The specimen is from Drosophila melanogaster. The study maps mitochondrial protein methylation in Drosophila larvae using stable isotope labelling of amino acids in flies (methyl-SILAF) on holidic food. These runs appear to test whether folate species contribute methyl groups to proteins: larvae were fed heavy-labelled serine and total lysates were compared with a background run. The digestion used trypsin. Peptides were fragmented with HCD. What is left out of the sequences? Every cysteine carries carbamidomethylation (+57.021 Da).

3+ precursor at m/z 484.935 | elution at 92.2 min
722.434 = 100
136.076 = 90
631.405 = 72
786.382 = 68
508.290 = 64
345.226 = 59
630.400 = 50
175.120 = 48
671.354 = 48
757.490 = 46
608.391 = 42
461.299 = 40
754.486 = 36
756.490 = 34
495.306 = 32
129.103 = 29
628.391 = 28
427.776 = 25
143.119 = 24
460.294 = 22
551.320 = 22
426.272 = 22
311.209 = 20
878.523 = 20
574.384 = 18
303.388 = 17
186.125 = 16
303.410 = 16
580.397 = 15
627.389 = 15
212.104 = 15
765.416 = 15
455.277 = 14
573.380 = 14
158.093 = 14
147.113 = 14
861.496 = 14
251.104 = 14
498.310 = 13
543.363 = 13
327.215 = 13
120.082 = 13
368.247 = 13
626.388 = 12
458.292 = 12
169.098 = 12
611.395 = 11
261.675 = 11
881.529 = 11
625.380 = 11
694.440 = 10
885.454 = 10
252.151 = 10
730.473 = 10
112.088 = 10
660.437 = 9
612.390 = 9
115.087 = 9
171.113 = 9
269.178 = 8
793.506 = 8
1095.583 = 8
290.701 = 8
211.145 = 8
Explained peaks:
175.120	y_1
345.226	y_3
508.290	y_4
671.354	y_5
786.382	y_6
885.454	y_7
1095.583	y_9
158.093	y_1-NH3
327.215	y_3-H2O
212.104	b_2-H2O
551.320	b_5-NH3
765.416	b_7-NH3
112.088	imm R-NH3
136.076	imm Y
Putative peptide: QTKPLVDYYGLR
Estimated confidence: high, 99%
Molecular formula: C67H105N17O19; Calculated mass: 1451.7773 Da; Intensity explained: 32%; Bonds covered: 7 of 11; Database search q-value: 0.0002; Source protein: Adenylate kinase 2 (Ak2, Q9U915); Residues: 196-207; Observed mass: 1451.783 Da; Order taken from the database: Q1-K3, P4-L5, G10-L11